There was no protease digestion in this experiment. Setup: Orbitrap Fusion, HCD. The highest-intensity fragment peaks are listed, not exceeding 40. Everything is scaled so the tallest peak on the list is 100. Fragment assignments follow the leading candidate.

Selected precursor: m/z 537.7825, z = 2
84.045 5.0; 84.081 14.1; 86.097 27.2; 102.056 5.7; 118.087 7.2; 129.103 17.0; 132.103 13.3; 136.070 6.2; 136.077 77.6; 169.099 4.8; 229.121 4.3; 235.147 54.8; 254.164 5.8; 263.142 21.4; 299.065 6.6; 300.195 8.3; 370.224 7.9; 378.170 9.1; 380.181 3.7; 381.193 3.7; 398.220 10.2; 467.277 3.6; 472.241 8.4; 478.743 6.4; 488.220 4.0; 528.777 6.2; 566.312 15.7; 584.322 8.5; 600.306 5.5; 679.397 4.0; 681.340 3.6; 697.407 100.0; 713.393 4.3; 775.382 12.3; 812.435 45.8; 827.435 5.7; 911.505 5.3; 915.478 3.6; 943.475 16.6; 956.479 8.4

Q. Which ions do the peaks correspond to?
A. y1+ 132.10, y3+ 300.20, y7+ 697.41, y8+ 812.44, y9+ 911.51, b2+ 263.14, b3+ 378.17, b7+ 775.38, b9+ 943.48, b9++ 472.24, y7-H2O+ 679.40, a2+ 235.15, a9+ 915.48, internal PA 169.10, internal PR 254.16, internal PRGS 398.22, internal PRGSPA 566.31, L/I immonium 86.10, Y immonium 136.08

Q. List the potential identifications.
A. YVDPRGSPAL
Assignment confidence: very strong
Another precursor seems to contribute: KLDQDLNEV (2+, m/z 537.28): y1+ 118.09, b5+ 600.31, b6+ 713.39, b7+ 827.44, b8+ 956.48